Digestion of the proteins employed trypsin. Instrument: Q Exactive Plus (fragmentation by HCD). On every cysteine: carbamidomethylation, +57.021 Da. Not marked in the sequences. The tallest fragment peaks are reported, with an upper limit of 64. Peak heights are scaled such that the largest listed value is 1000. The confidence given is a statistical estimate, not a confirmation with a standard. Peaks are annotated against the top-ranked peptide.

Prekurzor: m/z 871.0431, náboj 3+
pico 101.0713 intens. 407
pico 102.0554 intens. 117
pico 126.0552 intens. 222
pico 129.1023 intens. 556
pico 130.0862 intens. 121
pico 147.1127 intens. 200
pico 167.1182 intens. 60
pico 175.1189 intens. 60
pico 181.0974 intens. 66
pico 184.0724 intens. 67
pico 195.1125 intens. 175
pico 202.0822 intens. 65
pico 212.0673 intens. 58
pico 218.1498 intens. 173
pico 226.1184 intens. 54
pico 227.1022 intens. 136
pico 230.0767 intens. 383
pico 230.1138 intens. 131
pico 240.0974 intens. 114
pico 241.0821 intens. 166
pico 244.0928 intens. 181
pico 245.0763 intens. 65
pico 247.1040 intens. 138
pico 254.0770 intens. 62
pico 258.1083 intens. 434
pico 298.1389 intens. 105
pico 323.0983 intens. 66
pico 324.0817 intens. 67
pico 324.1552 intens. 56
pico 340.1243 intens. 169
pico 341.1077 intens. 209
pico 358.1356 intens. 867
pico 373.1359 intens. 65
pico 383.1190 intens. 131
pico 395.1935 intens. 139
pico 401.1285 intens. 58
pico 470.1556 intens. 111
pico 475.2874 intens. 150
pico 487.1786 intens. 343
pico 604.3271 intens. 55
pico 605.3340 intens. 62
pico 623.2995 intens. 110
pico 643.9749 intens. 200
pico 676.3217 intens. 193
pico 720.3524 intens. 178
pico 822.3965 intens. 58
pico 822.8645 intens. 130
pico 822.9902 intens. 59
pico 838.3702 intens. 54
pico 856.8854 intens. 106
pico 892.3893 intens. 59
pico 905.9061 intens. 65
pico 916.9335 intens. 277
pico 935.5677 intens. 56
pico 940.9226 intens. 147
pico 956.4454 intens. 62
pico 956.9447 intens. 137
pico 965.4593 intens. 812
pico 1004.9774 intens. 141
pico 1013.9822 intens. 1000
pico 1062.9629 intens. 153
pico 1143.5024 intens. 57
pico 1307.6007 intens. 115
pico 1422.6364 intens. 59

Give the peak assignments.
147.1127  y1
218.1498  y2
475.2874  y4
604.3271  y5
1062.9629  y18(2+)
230.0767  b2
358.1356  b3
487.1786  b4
129.1023  y1-18
130.0862  y1-17
1307.6007  y11-98
916.9335  y16-98(2+)
965.4593  y17-98(2+)
1013.9822  y18-98(2+)
212.0673  b2-18
340.1243  b3-18
341.1077  b3-17
470.1556  b4-17
202.0822  a2
167.1182  internal PP-28
195.1125  internal PP
227.1022  internal EP
230.1138  internal QE-28
240.0974  internal QE-18
244.0928  internal DQ
245.0763  internal DE
258.1083  internal QE
298.1389  internal PEA
324.1552  internal EPP
373.1359  internal DQE
395.1935  internal PPEA
623.2995  internal PPEALD
101.0713  Q immonium
102.0554  E immonium

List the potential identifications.
NDQEPPPEALDFS(+79.97)DDEKEKEAK, 0.99

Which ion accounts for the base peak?
The ion y18-98(2+) accounts for m/z 1013.9822: the last 18 residues (PPPEALDFSDDEKEKEAK), charge 2+ after loss of phosphoric acid.

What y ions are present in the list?
y1, y2, y4, y5 and y18.